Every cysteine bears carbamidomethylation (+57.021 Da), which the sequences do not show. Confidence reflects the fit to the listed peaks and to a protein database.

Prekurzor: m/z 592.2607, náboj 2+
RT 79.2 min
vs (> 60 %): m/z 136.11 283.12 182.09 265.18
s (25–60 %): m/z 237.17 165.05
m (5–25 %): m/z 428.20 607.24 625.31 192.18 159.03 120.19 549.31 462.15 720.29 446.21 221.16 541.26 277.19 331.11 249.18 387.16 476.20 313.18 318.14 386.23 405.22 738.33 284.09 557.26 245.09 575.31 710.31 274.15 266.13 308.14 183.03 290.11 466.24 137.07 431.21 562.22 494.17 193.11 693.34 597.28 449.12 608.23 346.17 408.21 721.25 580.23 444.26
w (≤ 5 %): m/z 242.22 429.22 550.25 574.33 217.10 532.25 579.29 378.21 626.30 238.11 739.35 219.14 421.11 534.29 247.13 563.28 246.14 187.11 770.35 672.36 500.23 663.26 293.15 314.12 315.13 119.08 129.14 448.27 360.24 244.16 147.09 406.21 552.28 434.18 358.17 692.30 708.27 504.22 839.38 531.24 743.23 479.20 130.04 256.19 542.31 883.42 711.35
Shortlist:
- YGSWMIYTY (prob. 0.99)
Calculated mass: 1182.5056 Da; Share of listed intensity explained: 36%; Bonds covered: 7 of 8; Protein: Myosin-7 (MYH7, P12883); Residues: 109-117; Protein's organism: Homo sapiens; Residues the ladder does not order: Y1-G2
Explained peaks: 182.09 y1 +Y, 283.12 y2 +T, 446.21 y3 +Y, 221.16 b2 +YG, 308.14 b3 +S, 494.17 b4 +W, 625.31 b5 +M, 738.33 b6 +I, 165.05 y1-NH3, 428.20 y3-H2O, 541.26 y4-H2O, 672.36 y5-H2O, 290.11 b3-H2O, 476.20 b4-H2O, 607.24 b5-H2O, 720.29 b6-H2O, 883.42 b7-H2O, 159.03 W immonium, 542.31 y4-H2O isotope, 608.23 b5-H2O isotope, 626.30 b5 isotope, 721.25 b6-H2O isotope, 739.35 b6 isotope

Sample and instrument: organism=Homo sapiens. Cryosections lysed in SDS buffer with sonication, reduced (TCEP), alkylated (IAA), S-Trap trypsin digestion; nano-LC C18 120 min gradient, DIA acquisition on Orbitrap with iRT standards; MaxQuant library-based LFQ. Sample conditions: material: skeletal muscle biopsy; clinical group: healthy (no neuromuscular disorder); extract: whole tissue protein lysate, tryptic digest. Proteolytic enzyme: trypsin. Precursors were fragmented using HCD; instrument: Orbitrap Fusion Lumos. MS2 resolution: low (0.5 m/z tolerance).